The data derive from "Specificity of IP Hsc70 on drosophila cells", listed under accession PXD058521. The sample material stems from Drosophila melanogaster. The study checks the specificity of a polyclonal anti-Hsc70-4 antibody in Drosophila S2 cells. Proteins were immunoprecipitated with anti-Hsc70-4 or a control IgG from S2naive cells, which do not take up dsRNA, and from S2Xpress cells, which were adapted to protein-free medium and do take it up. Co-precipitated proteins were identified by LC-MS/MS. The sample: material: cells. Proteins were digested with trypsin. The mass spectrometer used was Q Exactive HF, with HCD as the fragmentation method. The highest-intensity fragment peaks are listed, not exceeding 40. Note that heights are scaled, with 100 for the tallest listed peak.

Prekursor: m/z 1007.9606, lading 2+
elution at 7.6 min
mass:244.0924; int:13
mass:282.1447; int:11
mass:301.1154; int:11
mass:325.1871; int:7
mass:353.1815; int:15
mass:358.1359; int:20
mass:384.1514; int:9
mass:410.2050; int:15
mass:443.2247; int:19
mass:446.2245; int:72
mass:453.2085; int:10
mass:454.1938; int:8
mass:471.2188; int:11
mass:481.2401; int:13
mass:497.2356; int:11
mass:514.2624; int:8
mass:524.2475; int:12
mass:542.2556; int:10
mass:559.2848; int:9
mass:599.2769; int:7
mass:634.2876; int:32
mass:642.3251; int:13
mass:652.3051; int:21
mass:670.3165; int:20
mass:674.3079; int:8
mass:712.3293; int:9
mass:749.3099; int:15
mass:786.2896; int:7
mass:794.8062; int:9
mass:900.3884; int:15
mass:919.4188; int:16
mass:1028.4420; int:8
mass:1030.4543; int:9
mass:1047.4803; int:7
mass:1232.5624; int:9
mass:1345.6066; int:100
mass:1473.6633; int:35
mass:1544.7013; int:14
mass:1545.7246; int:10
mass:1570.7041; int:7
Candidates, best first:
- GDQGLAGAP[Oxidation]GQQGLDGMP[Oxidation]GEK | 75%
- something else | 25%
Precursor neutral mass: 2013.907 Da
What each peak is: 446.2245 = y4+, 634.2876 = y6+, 749.3099 = y7+, 919.4188 = y9+, 1047.4803 = y10+, 524.2475 = y10++, 1232.5624 = y12+, 1345.6066 = y13+, 1473.6633 = y15+, 1544.7013 = y16+, 301.1154 = b3+, 358.1359 = b4+, 471.2188 = b5+, 542.2556 = b6+, 599.2769 = b7+, 670.3165 = b8+, 1030.4543 = y10-NH3+, 453.2085 = b5-H2O+, 454.1938 = b5-NH3+, 652.3051 = b8-H2O+, 443.2247 = a5+, 514.2624 = a6+, 642.3251 = a8+, 244.0924 = internal-DQ